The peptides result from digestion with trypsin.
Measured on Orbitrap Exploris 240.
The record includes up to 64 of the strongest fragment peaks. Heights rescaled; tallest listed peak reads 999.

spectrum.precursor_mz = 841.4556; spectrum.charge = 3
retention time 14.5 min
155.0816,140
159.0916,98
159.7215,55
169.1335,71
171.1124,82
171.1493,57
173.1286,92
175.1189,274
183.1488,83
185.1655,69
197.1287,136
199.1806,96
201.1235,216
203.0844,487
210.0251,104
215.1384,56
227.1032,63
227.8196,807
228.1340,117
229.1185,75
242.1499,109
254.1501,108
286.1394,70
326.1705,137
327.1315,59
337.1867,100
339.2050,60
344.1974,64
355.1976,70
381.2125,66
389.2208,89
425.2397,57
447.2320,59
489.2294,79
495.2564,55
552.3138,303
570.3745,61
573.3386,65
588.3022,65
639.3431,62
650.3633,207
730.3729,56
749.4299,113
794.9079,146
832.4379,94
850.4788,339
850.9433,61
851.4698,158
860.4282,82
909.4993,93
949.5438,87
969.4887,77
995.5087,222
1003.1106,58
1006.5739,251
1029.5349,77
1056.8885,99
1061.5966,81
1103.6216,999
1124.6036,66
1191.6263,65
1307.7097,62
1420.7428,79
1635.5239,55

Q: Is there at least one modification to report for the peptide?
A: No, there is none to report.

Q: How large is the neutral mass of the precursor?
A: 2521.345 Da = 3 × (m/z − 1.00728).

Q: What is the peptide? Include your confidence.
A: AGLFLAMQYPVEVPGVTVTNFLR [99%]

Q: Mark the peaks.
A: 175.1189: y1, 242.1499: b3, 254.1501: int(VPG), 326.1705: int(PVE), 355.1976: int(PGVT), 389.2208: b4, 425.2397: int(PVEV), 552.3138: y10++, 573.3386: b6, 650.3633: y5, 749.4299: y6, 832.4379: b8, 850.4788: y7, 949.5438: y8, 995.5087: b9, 1006.5739: y9, 1103.6216: y10, 1191.6263: b11

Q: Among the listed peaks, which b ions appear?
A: b3, b4, b6, b8, b9 and b11.

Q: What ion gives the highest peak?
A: Ion: y10. m/z: 1103.6216. Corresponds to the last 10 residues (PGVTVTNFLR), charge 1+.